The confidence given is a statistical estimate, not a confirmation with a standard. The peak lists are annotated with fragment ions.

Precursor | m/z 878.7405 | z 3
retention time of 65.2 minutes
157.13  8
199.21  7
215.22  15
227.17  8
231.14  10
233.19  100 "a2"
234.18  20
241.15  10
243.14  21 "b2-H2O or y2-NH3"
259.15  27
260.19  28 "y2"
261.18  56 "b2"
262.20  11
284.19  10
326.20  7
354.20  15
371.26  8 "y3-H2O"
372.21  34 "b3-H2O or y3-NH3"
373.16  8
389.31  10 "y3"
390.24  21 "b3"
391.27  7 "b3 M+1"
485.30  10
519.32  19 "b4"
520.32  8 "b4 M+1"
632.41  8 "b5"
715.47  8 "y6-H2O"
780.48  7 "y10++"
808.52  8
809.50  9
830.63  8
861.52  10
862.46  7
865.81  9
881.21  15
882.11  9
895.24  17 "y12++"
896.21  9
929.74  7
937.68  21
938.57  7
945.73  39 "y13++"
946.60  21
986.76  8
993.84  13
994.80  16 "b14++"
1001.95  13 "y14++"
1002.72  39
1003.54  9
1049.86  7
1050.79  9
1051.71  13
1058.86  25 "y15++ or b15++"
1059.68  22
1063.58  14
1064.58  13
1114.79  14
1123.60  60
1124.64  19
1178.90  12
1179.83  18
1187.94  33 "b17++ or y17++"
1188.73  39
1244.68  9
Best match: FLEELLTTQC[Glutathione]DRFSQEEIK
Chance of being right: 0.80
Competing matches: none

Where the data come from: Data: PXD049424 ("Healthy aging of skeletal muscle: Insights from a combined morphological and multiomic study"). In terms of species, the sample is from Homo sapiens. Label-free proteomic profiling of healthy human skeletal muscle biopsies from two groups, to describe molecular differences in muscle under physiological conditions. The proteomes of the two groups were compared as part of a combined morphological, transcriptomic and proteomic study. Sample conditions: material: skeletal muscle biopsy; clinical group: healthy (no neuromuscular disorder); extract: whole tissue protein lysate, tryptic digest. The digesting enzyme was trypsin. Instrument: Orbitrap Fusion Lumos; fragmentation: HCD. MS2 resolution: low (0.5 m/z tolerance).